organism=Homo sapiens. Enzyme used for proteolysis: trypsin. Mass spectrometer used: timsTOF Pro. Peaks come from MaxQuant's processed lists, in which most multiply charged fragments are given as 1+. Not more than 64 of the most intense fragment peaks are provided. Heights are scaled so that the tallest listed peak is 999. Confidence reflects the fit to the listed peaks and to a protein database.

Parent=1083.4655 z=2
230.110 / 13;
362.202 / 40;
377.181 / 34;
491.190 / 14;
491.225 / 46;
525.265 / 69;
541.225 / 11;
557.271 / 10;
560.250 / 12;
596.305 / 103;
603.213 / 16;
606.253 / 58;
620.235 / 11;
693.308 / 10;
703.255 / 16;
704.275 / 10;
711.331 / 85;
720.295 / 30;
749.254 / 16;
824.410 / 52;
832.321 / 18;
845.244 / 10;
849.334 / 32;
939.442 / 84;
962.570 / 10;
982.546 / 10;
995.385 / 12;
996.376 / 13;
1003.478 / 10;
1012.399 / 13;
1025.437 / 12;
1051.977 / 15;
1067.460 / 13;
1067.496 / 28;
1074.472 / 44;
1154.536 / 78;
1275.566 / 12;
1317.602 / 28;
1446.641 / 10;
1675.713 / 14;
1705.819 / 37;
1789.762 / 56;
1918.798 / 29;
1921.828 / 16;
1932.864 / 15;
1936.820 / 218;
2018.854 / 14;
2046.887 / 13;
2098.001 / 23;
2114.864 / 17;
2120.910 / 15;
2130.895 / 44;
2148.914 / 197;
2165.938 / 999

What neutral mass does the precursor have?
2164.916 Da, the result of (m/z minus 1.00728) times 2.

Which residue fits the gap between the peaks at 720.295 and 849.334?
Gap of 129.039 observed, consistent with residue mass 129.043 for glutamate (E).

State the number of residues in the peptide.
Its length is 18 residues.

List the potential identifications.
TQFNN(+0.98)NEYSQDLDAYNTK
Estimated confidence: highly likely, 95%

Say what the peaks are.
b2 (230.110), y3 (362.202), b3 (377.181), internal FNN(+0.98)N (491.190), b4 (491.225), y4 (525.265), y5 (596.305), b5 (606.253), y6-H2O (693.308), b6-NH3 (703.255), y6 (711.331), b6 (720.295), y7 (824.410), b7-NH3 (832.321), b7 (849.334), y8 (939.442), b8-NH3 (995.385), b8 (1012.399), y9 (1067.496), precursor-H2O^2+ (1074.472), y10 (1154.536), y11 (1317.602), y12 (1446.641), y14 (1675.713), y15 (1789.762), b16 (1918.798), y16 (1936.820), y17-H2O (2046.887), precursor (2165.938)

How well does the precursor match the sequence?
That is an error of -1.0 ppm, since the calculated m/z is 1083.4665.

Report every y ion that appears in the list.
y3, y4, y5, y6, y7, y8, y9, y10, y11, y12, y14, y15 and y16.

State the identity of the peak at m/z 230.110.
The peak at m/z 230.110 belongs to b2, i.e. the first 2 residues (TQ), charge 1+.